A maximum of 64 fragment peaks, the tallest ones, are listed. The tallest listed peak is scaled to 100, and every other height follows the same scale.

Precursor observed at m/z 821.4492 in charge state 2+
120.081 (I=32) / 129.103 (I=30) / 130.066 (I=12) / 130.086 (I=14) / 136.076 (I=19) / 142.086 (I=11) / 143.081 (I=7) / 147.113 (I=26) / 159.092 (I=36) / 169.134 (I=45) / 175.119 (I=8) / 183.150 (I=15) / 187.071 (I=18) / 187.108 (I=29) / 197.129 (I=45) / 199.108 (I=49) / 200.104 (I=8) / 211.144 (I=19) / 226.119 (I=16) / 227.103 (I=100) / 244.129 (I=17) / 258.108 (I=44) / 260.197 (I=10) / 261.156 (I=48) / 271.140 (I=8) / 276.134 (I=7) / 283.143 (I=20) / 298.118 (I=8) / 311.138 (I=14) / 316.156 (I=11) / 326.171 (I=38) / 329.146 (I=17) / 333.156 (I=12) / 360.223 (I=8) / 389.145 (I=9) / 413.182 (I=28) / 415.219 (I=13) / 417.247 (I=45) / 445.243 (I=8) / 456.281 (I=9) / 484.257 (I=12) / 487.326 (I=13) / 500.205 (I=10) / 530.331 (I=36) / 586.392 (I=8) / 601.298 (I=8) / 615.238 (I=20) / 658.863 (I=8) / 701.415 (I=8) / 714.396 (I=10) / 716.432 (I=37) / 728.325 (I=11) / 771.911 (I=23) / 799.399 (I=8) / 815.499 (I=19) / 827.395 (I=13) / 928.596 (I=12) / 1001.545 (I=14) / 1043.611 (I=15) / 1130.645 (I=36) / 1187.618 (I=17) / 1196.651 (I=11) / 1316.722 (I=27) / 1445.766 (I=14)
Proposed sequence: VPEWSDLVK[Carboxymethyl]LGVNK, probability 0.75
Assigned peaks: y1 147.113, y2 261.156, y3 360.223, y4 417.247, y5 530.331, y6 716.432, y7 815.499, y9 1043.611, y10 1130.645, y11 1316.722, y11²⁺ 658.863, y12 1445.766, y13²⁺ 771.911, b2 197.129, b3 326.171, b7 827.395, y1-H2O 129.103, y1-NH3 130.086, y2-NH3 244.129, y8-NH3²⁺ 456.281, a2 169.134, a7 799.399, internal PE-CO 199.108, internal PE 227.103, internal GVN 271.140, internal WSD 389.145, internal PEW 413.182, internal SDLV 415.219, internal PEWSD 615.238, internal PEWSDL 728.325, W immonium 159.092

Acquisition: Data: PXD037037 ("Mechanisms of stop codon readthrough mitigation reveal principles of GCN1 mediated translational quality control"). The study's record names Caenorhabditis elegans and Homo sapiens. Protease used: trypsin. Fragmentation was carried out by HCD, with Q Exactive HF as the instrument.